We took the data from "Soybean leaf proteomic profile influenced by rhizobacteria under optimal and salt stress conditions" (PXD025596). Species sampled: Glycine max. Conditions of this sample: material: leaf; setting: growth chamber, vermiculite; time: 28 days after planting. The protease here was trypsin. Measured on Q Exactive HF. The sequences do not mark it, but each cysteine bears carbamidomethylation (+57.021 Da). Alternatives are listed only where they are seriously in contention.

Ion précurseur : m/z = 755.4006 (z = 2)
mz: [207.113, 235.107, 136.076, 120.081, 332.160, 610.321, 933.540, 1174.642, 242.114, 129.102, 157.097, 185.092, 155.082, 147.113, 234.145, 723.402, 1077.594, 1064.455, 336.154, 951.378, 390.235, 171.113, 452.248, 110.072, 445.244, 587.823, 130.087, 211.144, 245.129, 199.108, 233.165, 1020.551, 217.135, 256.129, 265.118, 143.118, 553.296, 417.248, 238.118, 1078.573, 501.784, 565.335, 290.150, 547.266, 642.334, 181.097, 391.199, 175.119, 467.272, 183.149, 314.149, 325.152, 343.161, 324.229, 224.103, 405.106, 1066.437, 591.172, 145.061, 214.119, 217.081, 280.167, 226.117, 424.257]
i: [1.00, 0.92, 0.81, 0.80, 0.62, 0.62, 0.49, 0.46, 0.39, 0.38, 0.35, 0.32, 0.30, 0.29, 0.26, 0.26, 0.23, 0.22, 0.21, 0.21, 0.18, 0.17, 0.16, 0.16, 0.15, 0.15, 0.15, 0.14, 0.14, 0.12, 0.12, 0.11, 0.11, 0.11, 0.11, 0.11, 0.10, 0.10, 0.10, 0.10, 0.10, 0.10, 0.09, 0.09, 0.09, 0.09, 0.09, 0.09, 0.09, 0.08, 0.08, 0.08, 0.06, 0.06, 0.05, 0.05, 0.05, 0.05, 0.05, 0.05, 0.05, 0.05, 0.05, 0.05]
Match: AYTPGSPLIGYGVSK 99%
Modifications: none
Formula: C70H108N16O21
Theoretical neutral mass: 1508.7875 Da
Explained intensity: 72%
Backbone bonds with an ion: 10 of 14
Protein: Enoyl reductase (ER) domain-containing protein (LOC100809668, C6TIQ5)
Location: 70-84
Observed mass: 1508.787 Da
Fragment ions: y(1)-H2O = 129.102; y(1)-NH3 = 130.087; imm Y = 136.076; int. IG-CO = 143.118; int. GS = 145.061; y(1) = 147.113; int. PG = 155.082; int. GV = 157.097; int. IG = 171.113; int. TP-H2O = 181.097; int. PL-CO = 183.149; int. SP = 185.092; int. TP = 199.108; a(2) = 207.113; int. PL = 211.144; int. PGS-H2O = 224.103; y(2) = 234.145; b(2) = 235.107; int. TPG-H2O = 238.118; int. PGS = 242.114; int. TPG = 256.129; int. YT = 265.118; int. PLI = 324.229; b(3) = 336.154; int. TPGS = 343.161; y(4) = 390.235; int. IGYG = 391.199; int. PGSPL = 452.248; y(9)(2+) = 467.272; y(10)-H2O(2+) = 501.784; y(5) = 553.296; int. PGSPLI = 565.335; y(12)(2+) = 587.823; y(6) = 610.321; y(7) = 723.402; y(9) = 933.540; y(11) = 1077.594; y(12) = 1174.642